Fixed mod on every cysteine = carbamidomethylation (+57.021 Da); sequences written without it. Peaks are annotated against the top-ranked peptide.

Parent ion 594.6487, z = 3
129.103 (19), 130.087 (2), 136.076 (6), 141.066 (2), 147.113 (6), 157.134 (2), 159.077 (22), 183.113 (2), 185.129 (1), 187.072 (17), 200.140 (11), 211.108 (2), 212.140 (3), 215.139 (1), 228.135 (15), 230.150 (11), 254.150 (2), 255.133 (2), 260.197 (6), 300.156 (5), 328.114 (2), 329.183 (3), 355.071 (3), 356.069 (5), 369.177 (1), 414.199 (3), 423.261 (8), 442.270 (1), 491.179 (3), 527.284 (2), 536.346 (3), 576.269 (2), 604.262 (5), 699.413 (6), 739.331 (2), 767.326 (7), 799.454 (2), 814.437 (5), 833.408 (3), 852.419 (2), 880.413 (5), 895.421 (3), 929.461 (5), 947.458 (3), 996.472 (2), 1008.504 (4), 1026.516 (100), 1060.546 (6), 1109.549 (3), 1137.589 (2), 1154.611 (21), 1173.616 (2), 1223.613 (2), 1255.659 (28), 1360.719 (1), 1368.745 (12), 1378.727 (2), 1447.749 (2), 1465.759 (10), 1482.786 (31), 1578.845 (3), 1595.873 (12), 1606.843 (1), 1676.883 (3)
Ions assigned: 1026.516 is y8 | 1482.786 is y12 | 1255.659 is y10 | 159.077 is a2 | 1154.611 is y9 | 129.103 is y1-H2O | 187.072 is b2 | 228.135 is int(LN) | 1595.873 is y13 | 1368.745 is y11 | 230.150 is int(TK) | 200.140 is int(LN-CO) | 1465.759 is y12-NH3 | 423.261 is y3 | 767.326 is int(PDDYLY) | 136.076 is imm. Y | 699.413 is y5 | 260.197 is y2 | 147.113 is y1 | 300.156 is b3 | 814.437 is y6 | 929.461 is y7 | 604.262 is int(PDDYL) | 1008.504 is y8-H2O | 414.199 is b4 | 536.346 is y4 | 329.183 is int(NIT) | 491.179 is int(PDDY) | 212.140 is int(TK-H2O) | 1578.845 is y13-NH3 | 130.087 is y1-NH3 | 328.114 is int(PDD) | 157.134 is int(AL-CO) | 1137.589 is y9-NH3 | 527.284 is b5 | 185.129 is int(AL) | 442.270 is int(LNIT) | 215.139 is int(IT)
Interpretation: DALNITKPDDYLYLK [99%]
Mods: none; Calculated monoisotopic mass: 1780.9247 Da; Explained intensity: 86%; Source protein: Myosin heavy chain 95F isoform X1 (LOC113500466, A0A7E5W9C5); Measured neutral mass: 1780.924 Da; Residues the ladder does not order: D1-A2

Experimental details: The study covers Spodoptera frugiperda and Trichoplusia ni. Sample details: strain: High Five; material: cells; extract: tryptic peptides, high pH reversed-phase prefractionated; method: MaxQuant Andromeda peak list, HCD FTMS. The protease used was trypsin. Processing: isotope clusters collapsed and converted to charge 1; other peaks left as measured.